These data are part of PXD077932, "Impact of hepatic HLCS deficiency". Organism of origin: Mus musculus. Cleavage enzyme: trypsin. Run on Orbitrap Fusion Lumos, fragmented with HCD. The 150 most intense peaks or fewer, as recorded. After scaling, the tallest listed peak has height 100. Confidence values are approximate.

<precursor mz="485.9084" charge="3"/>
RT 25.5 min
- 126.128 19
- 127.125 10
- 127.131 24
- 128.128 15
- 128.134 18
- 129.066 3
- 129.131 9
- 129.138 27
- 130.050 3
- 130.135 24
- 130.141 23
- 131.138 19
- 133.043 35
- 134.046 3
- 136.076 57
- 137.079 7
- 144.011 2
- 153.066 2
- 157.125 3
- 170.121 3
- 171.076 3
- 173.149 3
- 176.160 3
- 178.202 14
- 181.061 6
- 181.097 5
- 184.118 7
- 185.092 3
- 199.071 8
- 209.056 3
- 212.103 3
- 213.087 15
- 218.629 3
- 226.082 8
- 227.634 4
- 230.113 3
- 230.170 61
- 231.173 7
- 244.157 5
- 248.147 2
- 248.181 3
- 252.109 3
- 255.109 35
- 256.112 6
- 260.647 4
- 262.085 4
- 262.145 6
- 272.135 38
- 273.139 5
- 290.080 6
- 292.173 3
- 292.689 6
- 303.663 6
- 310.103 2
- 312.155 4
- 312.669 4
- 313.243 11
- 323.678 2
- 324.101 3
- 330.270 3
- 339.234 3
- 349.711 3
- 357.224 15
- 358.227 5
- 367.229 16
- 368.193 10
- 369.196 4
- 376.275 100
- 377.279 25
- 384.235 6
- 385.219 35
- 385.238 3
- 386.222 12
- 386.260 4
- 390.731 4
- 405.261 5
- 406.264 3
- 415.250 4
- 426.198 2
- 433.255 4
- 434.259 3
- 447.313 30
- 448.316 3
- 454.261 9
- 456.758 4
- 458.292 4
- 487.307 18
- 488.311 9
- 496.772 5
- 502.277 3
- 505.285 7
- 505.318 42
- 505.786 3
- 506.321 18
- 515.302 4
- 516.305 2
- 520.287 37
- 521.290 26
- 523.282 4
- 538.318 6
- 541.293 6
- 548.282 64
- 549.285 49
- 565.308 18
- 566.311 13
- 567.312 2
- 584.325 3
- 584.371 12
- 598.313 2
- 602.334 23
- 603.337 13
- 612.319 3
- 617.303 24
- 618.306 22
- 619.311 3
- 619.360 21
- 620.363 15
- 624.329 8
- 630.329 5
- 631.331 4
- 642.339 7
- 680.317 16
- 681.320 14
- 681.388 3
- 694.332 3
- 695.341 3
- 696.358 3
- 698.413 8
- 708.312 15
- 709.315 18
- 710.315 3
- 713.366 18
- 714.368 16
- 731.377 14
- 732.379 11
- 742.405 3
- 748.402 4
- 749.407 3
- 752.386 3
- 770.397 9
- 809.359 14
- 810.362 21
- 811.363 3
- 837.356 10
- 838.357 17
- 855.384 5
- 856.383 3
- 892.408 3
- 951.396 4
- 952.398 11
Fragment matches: {"376.28": "y1", "505.32": "y2", "619.36": "y3", "748.40": "y4", "272.14": "b2", "385.22": "b3", "548.28": "b4", "708.31": "b5", "837.36": "b6", "951.40": "b7", "487.31": "y2-H2O", "244.16": "y2-H2O++", "602.33": "y3-NH3", "731.38": "y4-NH3", "255.11": "b2-NH3", "368.19": "b3-NH3", "357.22": "a3", "520.29": "a4", "680.32": "a5", "809.36": "a6", "262.09": "int(C[Carbamidomethyl]E-CO)", "290.08": "int(C[Carbamidomethyl]E)", "324.10": "int(YC[Carbamidomethyl])", "433.26": "int(RLY)", "133.04": "C(cam) immonium", "136.08": "Y immonium", "230.17": "intact tag", "126.13": "tag reporter", "127.13": "tag reporter", "127.13": "tag reporter", "128.13": "tag reporter", "128.13": "tag reporter", "129.13": "tag reporter", "129.14": "tag reporter", "130.14": "tag reporter", "130.14": "tag reporter", "131.14": "tag reporter", "134.05": "C(cam) immonium M+1", "137.08": "Y immonium M+1", "231.17": "intact tag M+1", "256.11": "b2-NH3 M+1", "273.14": "b2 M+1", "358.23": "a3 M+1", "369.20": "b3-NH3 M+1", "377.28": "y1 M+1", "386.22": "b3 M+1", "434.26": "int(RLY) M+1", "488.31": "y2-H2O M+1", "506.32": "y2 M+1", "521.29": "a4 M+1", "603.34": "y3-NH3 M+1", "620.36": "y3 M+1", "681.32": "a5 M+1", "732.38": "y4-NH3 M+1", "749.41": "y4 M+1"}
Suggested sequence: DRLYC[Carbamidomethyl]ENEK[TMT6plex]
Estimated probability: 0.99
Formula: C58[13C]4H99N16[15N]O21S
Calculated mass: 1454.7027 Da
Precursor mass error: +0.5 ppm
Share of listed intensity explained: 63%
From protein: Isoleucine--tRNA ligase, mitochondrial (Iars2, Q8BIJ6)
Organism: Mus musculus
Order taken from the database: D1-R2